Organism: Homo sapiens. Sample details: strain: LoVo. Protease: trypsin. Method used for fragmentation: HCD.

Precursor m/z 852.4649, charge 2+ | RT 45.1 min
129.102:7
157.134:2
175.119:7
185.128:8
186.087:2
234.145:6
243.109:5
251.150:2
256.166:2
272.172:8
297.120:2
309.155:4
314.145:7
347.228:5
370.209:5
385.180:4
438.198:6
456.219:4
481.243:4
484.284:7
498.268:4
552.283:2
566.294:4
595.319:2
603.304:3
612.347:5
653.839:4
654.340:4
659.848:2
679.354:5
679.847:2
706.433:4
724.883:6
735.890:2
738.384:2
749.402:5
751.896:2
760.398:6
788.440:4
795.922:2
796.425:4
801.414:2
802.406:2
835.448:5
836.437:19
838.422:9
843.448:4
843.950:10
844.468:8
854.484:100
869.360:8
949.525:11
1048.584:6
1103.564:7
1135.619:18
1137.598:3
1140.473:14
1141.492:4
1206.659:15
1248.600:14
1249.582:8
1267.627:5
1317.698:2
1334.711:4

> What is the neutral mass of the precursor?
Take the m/z, subtract 1.00728, multiply what remains by 2, and you get 1702.915 Da.

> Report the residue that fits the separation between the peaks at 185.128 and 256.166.
Gap of 71.038 observed, consistent with residue mass 71.037 for alanine (A).

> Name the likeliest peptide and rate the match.
IAANQASVISHQHLSK (prob. 99%)

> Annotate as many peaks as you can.
y1-H2O at 129.102, a2 at 157.134, b2 at 185.128, y2 at 234.145, b3 at 256.166, int ANQ at 314.145, y3 at 347.228, b4 at 370.209, int AANQ at 385.180, b5-NH3 at 481.243, y4 at 484.284, b5 at 498.268, b6-NH3 at 552.283, y5-NH3 at 595.319, y5 at 612.347, b13++ at 679.354, y13++ at 724.883, b14++ at 735.890, b8-NH3 at 738.384, y6 at 749.402, y14-NH3++ at 751.896, y14++ at 760.398, y15++ at 795.922, y7 at 836.437, parent-H2O++ at 843.448, parent-NH3++ at 843.950, y8 at 949.525, y9 at 1048.584, y10 at 1135.619, y11 at 1206.659, y12-NH3 at 1317.698, y12 at 1334.711